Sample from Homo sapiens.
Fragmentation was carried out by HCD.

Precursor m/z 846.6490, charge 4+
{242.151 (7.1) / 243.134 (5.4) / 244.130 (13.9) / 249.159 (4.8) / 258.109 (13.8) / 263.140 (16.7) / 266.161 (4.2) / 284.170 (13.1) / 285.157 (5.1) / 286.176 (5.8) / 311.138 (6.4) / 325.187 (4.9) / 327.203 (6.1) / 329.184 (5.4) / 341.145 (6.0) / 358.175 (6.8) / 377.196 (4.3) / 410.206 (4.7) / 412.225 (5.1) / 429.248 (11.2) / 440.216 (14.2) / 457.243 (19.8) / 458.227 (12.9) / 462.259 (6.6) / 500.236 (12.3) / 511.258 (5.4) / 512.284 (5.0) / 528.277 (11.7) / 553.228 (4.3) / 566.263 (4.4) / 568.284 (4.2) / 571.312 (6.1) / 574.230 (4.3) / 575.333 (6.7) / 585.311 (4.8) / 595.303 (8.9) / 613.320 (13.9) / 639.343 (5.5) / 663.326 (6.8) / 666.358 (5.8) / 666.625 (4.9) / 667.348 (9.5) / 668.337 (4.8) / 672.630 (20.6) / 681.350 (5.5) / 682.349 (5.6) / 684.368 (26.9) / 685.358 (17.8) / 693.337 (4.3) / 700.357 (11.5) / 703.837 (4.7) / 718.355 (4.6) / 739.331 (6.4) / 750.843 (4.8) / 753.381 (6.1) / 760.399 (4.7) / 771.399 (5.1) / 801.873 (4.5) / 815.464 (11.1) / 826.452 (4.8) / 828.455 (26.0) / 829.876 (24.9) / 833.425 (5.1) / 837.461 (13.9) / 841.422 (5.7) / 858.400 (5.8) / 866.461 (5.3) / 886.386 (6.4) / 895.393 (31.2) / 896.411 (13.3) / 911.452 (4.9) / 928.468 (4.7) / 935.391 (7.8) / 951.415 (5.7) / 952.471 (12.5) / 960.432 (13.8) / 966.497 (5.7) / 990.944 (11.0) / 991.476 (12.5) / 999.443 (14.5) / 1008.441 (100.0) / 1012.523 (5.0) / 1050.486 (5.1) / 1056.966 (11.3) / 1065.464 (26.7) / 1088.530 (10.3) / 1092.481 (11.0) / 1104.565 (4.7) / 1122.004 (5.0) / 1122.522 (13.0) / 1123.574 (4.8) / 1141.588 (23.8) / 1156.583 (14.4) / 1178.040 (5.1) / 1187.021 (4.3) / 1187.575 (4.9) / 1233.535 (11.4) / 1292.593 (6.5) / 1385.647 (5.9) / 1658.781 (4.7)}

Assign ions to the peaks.
y2 +HK 284.17, y4 +EV 512.28, y6 +WK 826.45, y9 +SEN 1156.58, y11 +ND 1385.65, y11^2 693.34, y12^2 +D 750.84, y14^2 +GT 829.88, y15^2 +M 895.39, y17^2 +PE 1008.44, y17^3 672.63, y18^2 +N 1065.46, y19^2 +L 1122.00, b3 +SGV 244.13, b4 +N 358.18, b5 +V 457.24, b6 +A 528.28, b8 +GV 684.37, b9 +S 771.40, b12 +LQE 1141.59, y2-H2O 266.16, y15-H2O^2 886.39, y16-NH3^2 951.42, y17-H2O^2 999.44, y18-NH3^2 1056.97, b4-NH3 341.15, b5-NH3 440.22, b6-NH3 511.26, b8-H2O 666.36, b8-NH3 667.35, b9-H2O 753.38, b12-H2O 1123.57, a5 429.25, internal LQ 242.15, internal EL 243.13, internal QE 258.11, internal NVA 285.16, internal LNP 325.19, internal VAGV 327.20, internal SLQ 329.18, internal SLQE 458.23

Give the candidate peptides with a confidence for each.
SGVNVAGVSLQELNPEMGTDNDSENWKEVHK
Conf.: very high

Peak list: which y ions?
y2, y4, y6, y9, y11, y12, y14, y15, y17, y18 and y19.